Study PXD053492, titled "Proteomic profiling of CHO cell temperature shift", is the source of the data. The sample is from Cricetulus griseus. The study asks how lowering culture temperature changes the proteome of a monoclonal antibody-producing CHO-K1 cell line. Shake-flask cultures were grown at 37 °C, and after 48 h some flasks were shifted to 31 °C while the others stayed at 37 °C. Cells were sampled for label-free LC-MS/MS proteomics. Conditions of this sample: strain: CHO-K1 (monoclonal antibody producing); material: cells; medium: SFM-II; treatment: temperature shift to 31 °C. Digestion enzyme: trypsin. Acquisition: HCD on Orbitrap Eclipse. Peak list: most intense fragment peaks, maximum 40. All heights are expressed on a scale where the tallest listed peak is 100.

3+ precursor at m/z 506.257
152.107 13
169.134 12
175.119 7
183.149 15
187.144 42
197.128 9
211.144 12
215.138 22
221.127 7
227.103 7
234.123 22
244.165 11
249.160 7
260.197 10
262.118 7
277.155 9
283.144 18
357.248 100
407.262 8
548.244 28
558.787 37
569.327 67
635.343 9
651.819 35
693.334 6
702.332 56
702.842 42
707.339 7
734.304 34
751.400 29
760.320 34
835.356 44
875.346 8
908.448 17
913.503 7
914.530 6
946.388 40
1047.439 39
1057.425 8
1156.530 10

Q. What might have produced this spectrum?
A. LTADFREDPDPLK (confidence 0.99)

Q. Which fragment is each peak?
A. internal PL-CO (183.149); a_2 (187.144); b_2-H2O (197.128); internal PL (211.144); b_2 (215.138); y_2 (260.197); y_3 (357.248); internal DFRE (548.244); y_9²⁺ (558.787); y_5 (569.327); y_11²⁺ (651.819); y_12-H2O²⁺ (693.334)